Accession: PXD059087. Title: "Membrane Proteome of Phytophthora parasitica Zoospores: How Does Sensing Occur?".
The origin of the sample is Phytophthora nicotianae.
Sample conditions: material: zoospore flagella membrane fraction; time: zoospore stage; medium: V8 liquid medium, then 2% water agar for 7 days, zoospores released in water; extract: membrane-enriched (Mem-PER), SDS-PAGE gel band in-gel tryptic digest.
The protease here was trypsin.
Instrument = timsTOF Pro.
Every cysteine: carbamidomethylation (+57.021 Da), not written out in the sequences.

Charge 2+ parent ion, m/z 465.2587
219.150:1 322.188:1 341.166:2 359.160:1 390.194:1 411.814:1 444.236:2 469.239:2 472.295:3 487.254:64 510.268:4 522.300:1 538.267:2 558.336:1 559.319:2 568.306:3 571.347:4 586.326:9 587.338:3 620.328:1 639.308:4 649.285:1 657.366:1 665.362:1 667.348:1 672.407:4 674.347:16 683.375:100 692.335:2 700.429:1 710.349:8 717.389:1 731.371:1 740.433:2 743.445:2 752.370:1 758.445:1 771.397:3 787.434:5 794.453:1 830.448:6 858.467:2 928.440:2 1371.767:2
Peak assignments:
683.375 → y7
487.254 → y5
586.326 → y6
830.448 → y8
568.306 → y6-H2O
469.239 → y5-H2O
390.194 → y4
665.362 → y7-H2O
219.150 → a2
Best match: VFPVPGGEK (secure)
Calculated mass: 928.5018 Da | Cleavages seen: 5 of 8 | Measured neutral mass: 928.503 Da | Residues the ladder does not order: G6-K9